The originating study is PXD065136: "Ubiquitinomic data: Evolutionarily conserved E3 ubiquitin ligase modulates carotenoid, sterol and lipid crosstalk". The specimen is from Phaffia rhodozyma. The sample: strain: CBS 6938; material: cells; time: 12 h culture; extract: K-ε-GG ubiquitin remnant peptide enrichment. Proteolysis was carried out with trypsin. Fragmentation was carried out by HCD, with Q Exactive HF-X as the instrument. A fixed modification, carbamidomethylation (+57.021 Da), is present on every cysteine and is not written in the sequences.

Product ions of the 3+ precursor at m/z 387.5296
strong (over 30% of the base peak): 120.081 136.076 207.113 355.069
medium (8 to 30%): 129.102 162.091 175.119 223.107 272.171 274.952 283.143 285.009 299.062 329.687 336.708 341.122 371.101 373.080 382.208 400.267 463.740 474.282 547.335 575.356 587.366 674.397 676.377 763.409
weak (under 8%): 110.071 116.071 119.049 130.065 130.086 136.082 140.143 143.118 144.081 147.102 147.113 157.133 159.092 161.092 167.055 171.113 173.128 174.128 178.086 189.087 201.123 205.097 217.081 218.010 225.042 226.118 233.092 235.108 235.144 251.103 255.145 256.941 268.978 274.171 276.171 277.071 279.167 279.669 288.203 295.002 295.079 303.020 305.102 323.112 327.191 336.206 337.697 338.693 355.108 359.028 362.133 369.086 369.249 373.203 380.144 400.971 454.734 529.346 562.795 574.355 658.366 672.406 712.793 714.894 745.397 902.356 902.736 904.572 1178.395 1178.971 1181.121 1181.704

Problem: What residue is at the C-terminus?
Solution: The residue is arginine (R).

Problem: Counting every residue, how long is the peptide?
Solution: The peptide has 9 residues.

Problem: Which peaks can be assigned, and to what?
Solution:
mz,ion
175.119,y1
272.171,y2
400.267,y3
547.335,y4
274.171,y4²⁺
676.377,y5
338.693,y5²⁺
763.409,y6
382.208,y6²⁺
463.740,y7²⁺
235.108,b2
255.145,y2-NH3
658.366,y5-H2O
329.687,y5-H2O²⁺
745.397,y6-H2O
373.203,y6-H2O²⁺
454.734,y7-H2O²⁺
207.113,a2
189.087,int. SE-CO
217.081,int. SE
223.107,int. YS-CO
233.092,int. YS-H2O
251.103,int. YS
276.171,int. FK
362.133,int. YSE-H2O
380.144,int. YSE
120.081,imm. F
136.076,imm. Y

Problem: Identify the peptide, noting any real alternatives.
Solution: SFYSEFKPR [0.99]